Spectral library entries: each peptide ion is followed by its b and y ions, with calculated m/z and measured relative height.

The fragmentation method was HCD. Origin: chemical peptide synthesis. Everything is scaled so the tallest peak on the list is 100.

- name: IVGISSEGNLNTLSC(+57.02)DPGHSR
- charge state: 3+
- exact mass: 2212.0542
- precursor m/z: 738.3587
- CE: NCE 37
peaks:
<175.119, 12> "y1"
<200.109, 2> "y3++"
<213.160, 18> "b2"
<262.151, 7> "y2"
<270.181, 21> "b3"
<277.146, 3> "y5++"
<399.210, 4> "y3"
<456.231, 5> "y4"
<553.284, 100> "y5"
<668.311, 3> "y6"
<828.342, 4> "y7"
<857.436, 2> "b9"
<915.374, 20> "y8"
<1028.458, 7> "y9"
<1129.505, 9> "y10"
<1243.548, 8> "y11"
<1356.632, 3> "y12"
<1527.697, 2> "y14"
$$$$

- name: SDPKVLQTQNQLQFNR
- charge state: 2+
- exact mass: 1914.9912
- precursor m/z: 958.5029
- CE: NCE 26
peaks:
<175.119, 1> "y1"
<289.162, 1> "y2"
<428.214, 1> "b4"
<436.230, 2> "y3"
<527.282, 6> "b5"
<564.289, 2> "y4"
<640.366, 3> "b6"
<677.373, 1> "y5"
<768.425, 1> "b7"
<805.432, 1> "y6"
<857.473, 100> "y14++"
<869.473, 1> "b8"
<919.474, 2> "y7"
<997.531, 1> "b9"
<1047.533, 2> "y8"
<1148.581, 5> "y9"
<1239.633, 1> "b11"
<1276.639, 5> "y10"
<1352.717, 1> "b12"
<1389.723, 6> "y11"
<1480.775, 1> "b13"
<1488.792, 2> "y12"
$$$$

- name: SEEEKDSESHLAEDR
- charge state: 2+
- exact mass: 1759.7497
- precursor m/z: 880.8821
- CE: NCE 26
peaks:
<175.119, 38> "y1"
<290.146, 35> "y2"
<475.167, 32> "b4"
<490.226, 35> "y4"
<643.802, 36> "y11++"
<708.323, 43> "y12++"
<718.289, 22> "b6"
<772.845, 88> "y13++"
<827.401, 28> "y7"
<1043.475, 43> "y9"
<1158.502, 100> "y10"
$$$$

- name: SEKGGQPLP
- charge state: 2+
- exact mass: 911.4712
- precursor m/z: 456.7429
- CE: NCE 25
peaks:
<116.071, 76> "y1"
<217.082, 34> "b2"
<294.143, 14> "b6++"
<342.669, 100> "b7++"
<399.211, 18> "b8++"
<587.278, 72> "b6"
<797.415, 53> "b8"
$$$$

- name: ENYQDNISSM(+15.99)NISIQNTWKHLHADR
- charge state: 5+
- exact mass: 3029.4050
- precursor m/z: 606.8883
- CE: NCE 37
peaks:
<175.119, 100> "y1"
<181.095, 7> "y3++"
<244.093, 20> "b2"
<290.146, 8> "y2"
<361.183, 27> "y3"
<374.696, 7> "y6++"
<407.156, 15> "b3"
<438.744, 9> "y7++"
<498.242, 47> "y4"
<531.783, 10> "y8++"
<535.946, 8> "y13+++"
<582.307, 19> "y9++"
<611.326, 32> "y5"
<639.329, 24> "y10++"
<703.358, 43> "y11++"
<748.385, 61> "y6"
<759.900, 14> "y12++"
<803.416, 63> "y13++"
<859.958, 11> "y14++"
<876.480, 23> "y7"
<916.979, 14> "y15++"
<1062.559, 11> "y8"
<1277.650, 9> "y10"
$$$$

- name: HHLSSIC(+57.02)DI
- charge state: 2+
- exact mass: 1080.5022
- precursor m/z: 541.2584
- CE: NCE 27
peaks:
<132.102, 49> "y1"
<247.129, 84> "y2"
<275.125, 30> "b2"
<407.159, 66> "y3"
<418.198, 46> "b7++"
<475.241, 25> "b4"
<475.711, 100> "b8++"
<562.273, 35> "b5"
<675.357, 88> "b6"
<835.388, 66> "b7"
<950.415, 92> "b8"
$$$$

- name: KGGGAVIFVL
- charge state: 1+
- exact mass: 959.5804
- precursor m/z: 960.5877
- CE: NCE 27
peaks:
<300.167, 2> "b4"
<371.204, 15> "b5"
<470.272, 65> "b6"
<583.356, 91> "b7"
<730.425, 69> "b8"
<775.471, 1> "y8"
<829.493, 100> "b9"
<832.493, 3> "y9"
$$$$

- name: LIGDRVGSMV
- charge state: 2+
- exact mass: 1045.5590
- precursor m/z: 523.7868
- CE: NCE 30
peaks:
<118.086, 5> "y1"
<227.175, 13> "b2"
<249.127, 3> "y2"
<284.197, 1> "b3"
<336.159, 1> "y3"
<399.727, 1> "b8++"
<467.245, 2> "y9++"
<492.249, 1> "y5"
<555.325, 1> "b5"
<648.350, 3> "y6"
<654.393, 1> "b6"
<711.415, 2> "b7"
<763.377, 2> "y7"
<798.447, 9> "b8"
<820.398, 100> "y8"
<929.487, 7> "b9"
<933.482, 13> "y9"
$$$$

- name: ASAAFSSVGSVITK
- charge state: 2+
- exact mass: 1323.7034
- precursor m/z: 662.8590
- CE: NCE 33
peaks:
<147.113, 9> "y1"
<159.076, 15> "b2"
<230.114, 45> "b3"
<248.160, 22> "y2"
<301.151, 39> "b4"
<361.245, 21> "y3"
<448.219, 8> "b5"
<460.313, 8> "y4"
<512.787, 1> "y10++"
<535.251, 2> "b6"
<547.345, 9> "y5"
<604.366, 47> "y6"
<703.435, 21> "y7"
<790.467, 46> "y8"
<877.499, 100> "y9"
<1024.567, 67> "y10"
<1095.604, 22> "y11"
<1166.642, 7> "y12"
$$$$

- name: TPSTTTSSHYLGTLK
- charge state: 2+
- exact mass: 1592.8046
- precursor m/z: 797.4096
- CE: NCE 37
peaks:
<147.113, 71> "y1"
<199.108, 100> "b2"
<260.197, 37> "y2"
<286.140, 48> "b3"
<387.187, 10> "b4"
<418.266, 75> "y4"
<450.707, 11> "b9++"
<531.350, 72> "y5"
<532.238, 8> "b10++"
<553.796, 13> "y10++"
<604.320, 9> "y11++"
<654.843, 9> "y12++"
<694.413, 74> "y6"
<746.886, 39> "y14++"
<831.472, 40> "y7"
<900.406, 8> "b9"
<918.504, 36> "y8"
<1005.536, 66> "y9"
<1063.469, 12> "b10"
<1106.584, 96> "y10"
<1207.632, 54> "y11"
<1308.679, 25> "y12"
<1395.711, 38> "y13"
$$$$

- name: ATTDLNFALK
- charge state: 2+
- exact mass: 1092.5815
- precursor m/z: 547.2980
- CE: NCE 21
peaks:
<147.113, 15> "y1"
<173.092, 84> "b2"
<260.197, 9> "y2"
<274.140, 2> "b3"
<331.234, 7> "y3"
<353.218, 1> "y6++"
<389.167, 10> "b4"
<410.732, 1> "y7++"
<461.256, 73> "y8++"
<478.302, 8> "y4"
<502.251, 7> "b5"
<511.779, 31> "y9++"
<592.345, 24> "y5"
<616.294, 2> "b6"
<705.429, 24> "y6"
<763.362, 1> "b7"
<820.456, 36> "y7"
<834.399, 2> "b8"
<921.504, 100> "y8"
<947.483, 2> "b9"
<1022.552, 2> "y9"
$$$$

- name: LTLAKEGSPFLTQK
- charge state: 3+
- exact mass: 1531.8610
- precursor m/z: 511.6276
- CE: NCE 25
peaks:
<147.113, 3> "y1"
<215.139, 42> "b2"
<245.155, 1> "y4++"
<275.171, 3> "y2"
<318.689, 1> "y5++"
<328.223, 1> "b3"
<328.703, 1> "b6++"
<357.213, 1> "b7++"
<367.216, 53> "y6++"
<376.219, 10> "y3"
<399.260, 2> "b4"
<400.729, 2> "b8++"
<410.732, 2> "y7++"
<449.256, 3> "b9++"
<489.303, 12> "y4"
<503.764, 1> "y9++"
<522.790, 1> "b10++"
<527.355, 1> "b5"
<567.811, 17> "y10++"
<579.332, 1> "b11++"
<603.330, 27> "y11++"
<629.856, 1> "b12++"
<636.372, 8> "y5"
<656.398, 1> "b6"
<659.872, 100> "y12++"
<693.885, 1> "b13++"
<710.396, 53> "y13++"
<713.419, 1> "b7"
<733.424, 11> "y6"
<800.451, 7> "b8"
<820.456, 1> "y7"
<877.478, 4> "y8"
<897.504, 1> "b9"
<1006.520, 5> "y9"
<1044.572, 2> "b10"
<1134.615, 1> "y10"
<1205.652, 1> "y11"
$$$$

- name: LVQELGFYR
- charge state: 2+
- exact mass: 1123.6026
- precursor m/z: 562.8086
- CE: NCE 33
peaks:
<175.119, 12> "y1"
<213.160, 21> "b2"
<328.182, 4> "y5++"
<338.182, 15> "y2"
<341.218, 11> "b3"
<456.732, 2> "y7++"
<470.261, 6> "b4"
<485.251, 11> "y3"
<506.267, 1> "y8++"
<542.272, 73> "y4"
<583.345, 1> "b5"
<655.356, 52> "y5"
<784.399, 57> "y6"
<912.457, 100> "y7"
<1011.526, 9> "y8"
$$$$

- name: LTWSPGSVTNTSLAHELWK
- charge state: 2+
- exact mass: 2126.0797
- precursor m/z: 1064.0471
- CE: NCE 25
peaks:
<215.139, 4> "b2"
<333.192, 5> "y2"
<401.218, 23> "b3"
<488.250, 19> "b4"
<575.319, 6> "y4"
<712.378, 6> "y5"
<783.415, 4> "y6"
<820.426, 100> "y15++"
<828.425, 5> "b8"
<863.942, 46> "y16++"
<956.981, 35> "y17++"
<1007.505, 9> "y18++"
<1198.621, 6> "y10"
<1299.669, 25> "y11"
<1639.844, 23> "y15"
$$$$